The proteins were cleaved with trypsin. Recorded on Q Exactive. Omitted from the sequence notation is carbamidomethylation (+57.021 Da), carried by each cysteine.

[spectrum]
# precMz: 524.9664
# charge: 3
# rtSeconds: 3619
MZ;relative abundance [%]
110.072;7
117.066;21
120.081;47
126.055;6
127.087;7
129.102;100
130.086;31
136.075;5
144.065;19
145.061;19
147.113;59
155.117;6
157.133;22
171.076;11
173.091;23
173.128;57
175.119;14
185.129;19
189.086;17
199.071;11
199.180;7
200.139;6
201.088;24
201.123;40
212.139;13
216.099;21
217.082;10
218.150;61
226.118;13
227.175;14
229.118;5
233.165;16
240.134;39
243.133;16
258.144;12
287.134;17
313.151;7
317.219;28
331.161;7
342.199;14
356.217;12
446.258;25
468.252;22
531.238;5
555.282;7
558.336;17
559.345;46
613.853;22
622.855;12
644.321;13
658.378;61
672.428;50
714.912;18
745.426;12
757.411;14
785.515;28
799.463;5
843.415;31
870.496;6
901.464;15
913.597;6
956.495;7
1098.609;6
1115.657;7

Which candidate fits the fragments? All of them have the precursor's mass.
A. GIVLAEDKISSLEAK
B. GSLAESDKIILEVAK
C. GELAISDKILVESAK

Option: B; peptide: GSLAESDKIILEVAK. Matched b and y ions: 3 for A, 16 for B and 2 for C.

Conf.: 0.99
Fragment matches: a2 117.066; y1-H2O 129.102; y1-NH3 130.086; b2 145.061; y1 147.113; internal LA-CO 157.133; internal AE-CO 173.091; internal LA 185.129; internal ES-CO 189.086; internal ES-H2O 199.071; internal II-CO 199.180; y2-H2O 200.139; internal AE 201.088; y2-NH3 201.123; internal ES 217.082; y2 218.150; internal II 227.175; internal EV 229.118; b3-H2O 240.134; internal LE 243.133; b3 258.144; internal SDK-H2O 313.151; y3 317.219; internal SDK 331.161; internal LEV 342.199; internal ILE 356.217; y4 446.258; y10^2 558.336; y5 559.345; y11-H2O^2 613.853; y11^2 622.855; y12^2 658.378; y6 672.428; y13^2 714.912; y7 785.515; b9 901.464; y8 913.597; y10 1115.657